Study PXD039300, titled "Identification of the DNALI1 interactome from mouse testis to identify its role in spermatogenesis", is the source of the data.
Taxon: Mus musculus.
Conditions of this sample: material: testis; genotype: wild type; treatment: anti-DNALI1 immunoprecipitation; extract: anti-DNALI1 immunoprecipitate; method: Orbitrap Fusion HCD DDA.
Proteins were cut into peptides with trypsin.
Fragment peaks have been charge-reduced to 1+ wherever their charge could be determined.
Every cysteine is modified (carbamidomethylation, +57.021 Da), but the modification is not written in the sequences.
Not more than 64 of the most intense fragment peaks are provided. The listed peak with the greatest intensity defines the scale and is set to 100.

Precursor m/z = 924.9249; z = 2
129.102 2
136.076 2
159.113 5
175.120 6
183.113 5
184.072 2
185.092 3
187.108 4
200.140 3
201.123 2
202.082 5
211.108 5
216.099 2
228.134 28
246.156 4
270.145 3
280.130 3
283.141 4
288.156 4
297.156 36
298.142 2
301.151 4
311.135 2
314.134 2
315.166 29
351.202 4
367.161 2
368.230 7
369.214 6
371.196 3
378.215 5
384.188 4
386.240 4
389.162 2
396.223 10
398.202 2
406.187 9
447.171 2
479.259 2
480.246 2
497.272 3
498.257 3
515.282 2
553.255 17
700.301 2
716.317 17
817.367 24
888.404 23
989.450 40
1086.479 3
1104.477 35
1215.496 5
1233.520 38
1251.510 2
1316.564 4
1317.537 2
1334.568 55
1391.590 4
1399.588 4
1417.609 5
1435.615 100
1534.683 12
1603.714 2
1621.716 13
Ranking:
1. LNSLSTEDSAVYYCAR [0.75]
Neutral mass: 1847.835 Da
What each peak is:
136.076: immonium Y
175.120: y1
183.113: int(SL-H2O)
184.072: int(NS-H2O)
200.140: a2
201.123: int(SL)
202.082: int(NS)
211.108: b2-NH3
228.134: b2
246.156: y2
270.145: int(SLS-H2O)
288.156: int(SLS)
297.156: b3-H2O
298.142: b3-NH3
315.166: b3
389.162: y3-NH3
406.187: y3
497.272: b5-H2O
498.257: b5-NH3
515.282: b5
989.450: y8
1104.477: y9
1233.520: y10
1316.564: y11-H2O
1317.537: y11-NH3
1334.568: y11
1534.683: y13
1621.716: y14